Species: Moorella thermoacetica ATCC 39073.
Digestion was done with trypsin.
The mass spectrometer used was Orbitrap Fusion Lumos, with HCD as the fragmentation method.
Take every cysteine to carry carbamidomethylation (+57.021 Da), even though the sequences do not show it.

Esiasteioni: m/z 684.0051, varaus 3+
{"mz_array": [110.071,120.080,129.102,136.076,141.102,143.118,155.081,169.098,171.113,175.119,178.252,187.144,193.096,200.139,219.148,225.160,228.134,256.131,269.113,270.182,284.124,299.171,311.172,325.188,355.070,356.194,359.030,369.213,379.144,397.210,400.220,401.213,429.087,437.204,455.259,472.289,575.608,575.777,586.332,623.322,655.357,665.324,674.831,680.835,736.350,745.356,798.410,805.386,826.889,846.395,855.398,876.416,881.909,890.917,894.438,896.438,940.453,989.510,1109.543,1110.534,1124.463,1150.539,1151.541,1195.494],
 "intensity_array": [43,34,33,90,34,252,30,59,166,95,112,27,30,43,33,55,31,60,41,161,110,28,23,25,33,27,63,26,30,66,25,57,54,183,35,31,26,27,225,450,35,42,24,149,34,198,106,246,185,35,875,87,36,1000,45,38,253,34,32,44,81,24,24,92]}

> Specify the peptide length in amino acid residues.
A total of 19 residues.

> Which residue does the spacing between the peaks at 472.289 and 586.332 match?
A residue mass of 114.043, that of asparagine (N), matches the observed gap of 114.043.

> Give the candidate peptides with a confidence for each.
* GLVAGYEDGSFRPDNPVTR	0.99

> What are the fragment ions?
y16^2 890.92; y15^2 855.40; y11^2 623.32; y17^2 940.45; a2 143.12; y5 586.33; y13^2 745.36; y14^2 826.89; b2 171.11; b3 270.18; y12^2 680.84; y7 798.41; y1 175.12; Y immonium 136.08; y16-H2O^2 881.91; y15-H2O^2 846.40; y4-NH3 455.26; F immonium 120.08; y13-H2O^2 736.35; y4 472.29; y4-NH3^2 228.13; int(NPV) 311.17
Probable co-eluting peptide: AFCLAPGEYPSR, 2+, precursor 684.32. Ions: b3 379.14; y7 805.39; y8 876.42; y9 989.51